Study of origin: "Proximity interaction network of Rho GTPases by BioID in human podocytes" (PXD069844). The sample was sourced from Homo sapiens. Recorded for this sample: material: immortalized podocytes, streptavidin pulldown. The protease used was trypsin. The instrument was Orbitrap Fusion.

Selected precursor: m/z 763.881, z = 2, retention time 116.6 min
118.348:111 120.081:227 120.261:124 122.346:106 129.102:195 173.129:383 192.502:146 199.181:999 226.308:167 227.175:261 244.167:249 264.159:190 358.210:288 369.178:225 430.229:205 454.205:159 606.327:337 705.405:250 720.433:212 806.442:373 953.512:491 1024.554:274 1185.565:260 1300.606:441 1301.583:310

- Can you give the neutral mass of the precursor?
  Multiplying (m/z − 1.00728) by 2 gives a neutral mass of 1525.747 Da.

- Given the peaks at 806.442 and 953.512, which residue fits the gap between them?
  The peaks are 147.070 apart, matching phenylalanine (F) with residue mass 147.068.

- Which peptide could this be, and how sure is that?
  IIDC(cm)AFTVTFNPK [0.99]

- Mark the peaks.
  244.167 → y2
358.210 → y3
606.327 → y5
705.405 → y6
806.442 → y7
953.512 → y8
1024.554 → y9
1185.565 → y10
1300.606 → y11
227.175 → b2
129.102 → y1-H2O
199.181 → a2
120.081 → imm F